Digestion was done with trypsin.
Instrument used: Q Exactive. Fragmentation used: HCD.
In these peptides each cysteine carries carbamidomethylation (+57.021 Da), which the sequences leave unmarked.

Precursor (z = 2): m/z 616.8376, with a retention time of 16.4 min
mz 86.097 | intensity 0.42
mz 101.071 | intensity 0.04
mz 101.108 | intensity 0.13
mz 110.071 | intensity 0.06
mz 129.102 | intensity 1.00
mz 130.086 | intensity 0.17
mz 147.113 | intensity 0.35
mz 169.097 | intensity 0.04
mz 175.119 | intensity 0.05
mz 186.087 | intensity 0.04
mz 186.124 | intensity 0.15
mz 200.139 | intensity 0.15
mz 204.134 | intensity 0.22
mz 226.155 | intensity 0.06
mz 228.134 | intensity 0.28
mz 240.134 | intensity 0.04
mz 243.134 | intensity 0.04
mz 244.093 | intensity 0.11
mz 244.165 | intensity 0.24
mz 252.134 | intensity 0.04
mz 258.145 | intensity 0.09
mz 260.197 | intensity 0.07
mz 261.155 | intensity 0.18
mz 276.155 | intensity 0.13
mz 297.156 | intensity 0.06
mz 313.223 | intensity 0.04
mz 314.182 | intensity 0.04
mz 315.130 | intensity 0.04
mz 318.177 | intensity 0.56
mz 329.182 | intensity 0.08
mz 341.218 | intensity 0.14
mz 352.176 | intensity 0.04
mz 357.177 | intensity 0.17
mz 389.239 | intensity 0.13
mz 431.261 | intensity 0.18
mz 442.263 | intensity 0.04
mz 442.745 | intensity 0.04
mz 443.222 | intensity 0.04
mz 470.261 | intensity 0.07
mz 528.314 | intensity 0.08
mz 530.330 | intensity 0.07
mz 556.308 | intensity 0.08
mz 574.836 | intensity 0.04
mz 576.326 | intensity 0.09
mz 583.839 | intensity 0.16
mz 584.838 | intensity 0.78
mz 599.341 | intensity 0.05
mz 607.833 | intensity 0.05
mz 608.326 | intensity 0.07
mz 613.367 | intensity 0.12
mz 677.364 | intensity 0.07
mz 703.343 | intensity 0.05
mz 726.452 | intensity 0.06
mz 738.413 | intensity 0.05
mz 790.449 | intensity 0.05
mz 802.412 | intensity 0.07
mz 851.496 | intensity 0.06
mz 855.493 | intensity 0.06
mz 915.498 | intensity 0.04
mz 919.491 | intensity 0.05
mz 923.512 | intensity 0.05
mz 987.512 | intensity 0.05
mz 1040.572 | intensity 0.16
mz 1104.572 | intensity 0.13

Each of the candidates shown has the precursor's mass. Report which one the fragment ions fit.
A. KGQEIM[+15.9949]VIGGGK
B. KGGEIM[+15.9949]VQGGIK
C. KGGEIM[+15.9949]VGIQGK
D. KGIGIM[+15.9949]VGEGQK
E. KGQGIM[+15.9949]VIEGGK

A, that is, KGQEIM[+15.9949]VIGGGK. b and y ions with a match: 18 for A, 4 for B, 4 for C, 3 for D and 7 for E.

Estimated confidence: 99%
Peak labels: 86.097: immonium L/I | 101.071: immonium Q | 101.108: a1 | 129.102: y1-H2O | 130.086: y1-NH3 | 147.113: y1 | 169.097: b2-NH3 | 186.124: b2 | 204.134: y2 | 228.134: int IGG | 261.155: y3 | 297.156: b3-NH3 | 314.182: b3 | 315.130: int GQE | 318.177: y4 | 352.176: b6^2 | 431.261: y5 | 443.222: b4 | 528.314: a5 | 530.330: y6 | 556.308: b5 | 584.838: prec-CH4SO^2 | 607.833: prec-H2O^2 | 608.326: prec-NH3^2 | 613.367: y7-CH4SO | 677.364: y7 | 703.343: b6 | 726.452: y8-CH4SO | 738.413: b7-CH4SO | 790.449: y8 | 802.412: b7 | 851.496: b8-CH4SO | 855.493: y9-CH4SO | 915.498: b8 | 919.491: y9 | 1040.572: y11-CH4SO | 1104.572: y11